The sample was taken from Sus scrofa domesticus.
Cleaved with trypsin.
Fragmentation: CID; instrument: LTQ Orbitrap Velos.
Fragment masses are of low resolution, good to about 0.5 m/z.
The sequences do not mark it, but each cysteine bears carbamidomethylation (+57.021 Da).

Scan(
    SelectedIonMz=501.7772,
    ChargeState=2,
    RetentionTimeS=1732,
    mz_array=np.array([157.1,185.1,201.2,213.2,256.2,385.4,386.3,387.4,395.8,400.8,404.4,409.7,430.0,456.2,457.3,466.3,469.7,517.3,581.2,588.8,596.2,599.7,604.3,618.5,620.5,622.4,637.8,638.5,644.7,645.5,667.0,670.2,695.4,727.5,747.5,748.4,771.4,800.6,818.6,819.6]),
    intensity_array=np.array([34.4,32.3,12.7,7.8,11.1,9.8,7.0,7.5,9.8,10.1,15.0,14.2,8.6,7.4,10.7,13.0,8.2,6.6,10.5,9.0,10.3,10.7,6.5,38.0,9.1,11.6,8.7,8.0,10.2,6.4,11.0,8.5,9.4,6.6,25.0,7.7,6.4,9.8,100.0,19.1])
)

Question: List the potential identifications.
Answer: ALAETLQEK (high, 99%)

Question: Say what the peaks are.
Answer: a2 at 157.1, b2 at 185.1, b3 at 256.2, b4 at 385.4, y3-17 at 387.4, y3 at 404.4, y4 at 517.3, y5 at 618.5, b7 at 727.5, y6 at 747.5, y6 iso1 at 748.4, y7-18 at 800.6, y7 at 818.6, y7 iso1 at 819.6

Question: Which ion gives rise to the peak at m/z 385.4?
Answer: The peak at m/z 385.4 belongs to b4, i.e. the first 4 residues (ALAE), charge 1+.